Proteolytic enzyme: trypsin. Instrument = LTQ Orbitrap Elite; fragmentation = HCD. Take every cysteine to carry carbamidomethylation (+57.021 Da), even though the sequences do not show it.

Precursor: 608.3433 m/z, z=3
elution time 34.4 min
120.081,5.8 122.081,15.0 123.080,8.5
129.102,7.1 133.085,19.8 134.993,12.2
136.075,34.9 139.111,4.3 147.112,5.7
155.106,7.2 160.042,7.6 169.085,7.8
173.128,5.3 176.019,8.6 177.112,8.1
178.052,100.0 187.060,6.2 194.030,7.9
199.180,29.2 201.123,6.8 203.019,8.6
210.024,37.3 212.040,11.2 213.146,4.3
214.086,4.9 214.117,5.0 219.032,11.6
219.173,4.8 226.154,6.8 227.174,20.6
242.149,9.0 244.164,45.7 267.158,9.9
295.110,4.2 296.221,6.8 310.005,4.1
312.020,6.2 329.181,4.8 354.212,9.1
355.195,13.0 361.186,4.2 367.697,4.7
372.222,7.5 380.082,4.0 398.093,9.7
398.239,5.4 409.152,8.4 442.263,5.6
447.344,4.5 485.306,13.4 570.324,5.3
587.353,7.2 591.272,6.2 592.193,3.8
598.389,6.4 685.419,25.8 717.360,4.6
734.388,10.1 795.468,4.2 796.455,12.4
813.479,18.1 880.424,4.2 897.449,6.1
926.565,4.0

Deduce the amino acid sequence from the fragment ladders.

With a charge of 3+, the precursor at m/z 608.3433 amounts to 1822.008 Da as a neutral molecule.

y ladder as read from the C-terminus, with water plus a proton (19.018) as the base:
y1 147.112: +128.094 = K
y2 244.164: +97.052 = P
y3 372.222: +128.058 = Q
y4 485.306: +113.084 = L/I
y5 598.389: +113.083 = L/I
y6 685.419: +87.030 = S
y7 813.479: +128.060 = Q
y8 926.565: +113.086 = L/I
MH+ - last y ion: 896.45 = a gap that this step does not resolve

b series, read from the N-terminus, starting from a proton (1.007):
b2 227.174: +226.167 = tentatively L/I + L/I
b ion 587.353: +360.179 = a gap that this step does not resolve
b ion 734.388: +147.035 = M(+15.99)
b ion 897.449: +163.061 = Y

Sequence with mass gaps: <226.167><360.179>M(ox)YLQSLLQPK. Read L as L or I.

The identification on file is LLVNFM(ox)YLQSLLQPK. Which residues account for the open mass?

LL accounts for the 226.167 gap (calc. 226.168).
VNF accounts for the 360.179 gap (calc. 360.180).
Calculated mass 1822.006 Da; observed 1822.008 Da.

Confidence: confident
Peaks accounted for: 147.112: y(1)+; 244.164: y(2)+; 372.222: y(3)+; 485.306: y(4)+; 598.389: y(5)+; 685.419: y(6)+; 813.479: y(7)+; 926.565: y(8)+; 227.174: b(2)+; 587.353: b(5)+; 734.388: b(6)+; 897.449: b(7)+; 129.102: y(1)-H2O+; 226.154: y(2)-H2O+; 354.212: y(3)-H2O+; 355.195: y(3)-NH3+; 795.468: y(7)-H2O+; 796.455: y(7)-NH3+; 398.239: y(7)-H2O++; 570.324: b(5)-NH3+; 717.360: b(6)-NH3+; 880.424: b(7)-NH3+; 199.180: a(2)+; 173.128: int. SL-CO; 201.123: int. SL; 214.117: int. VN; 242.149: int. LQ; 295.110: int. FM(ox); 329.181: int. LQS; 361.186: int. VNF; 409.152: int. NFM(ox); 442.263: int. LQSL; 120.081: immonium F; 136.075: immonium Y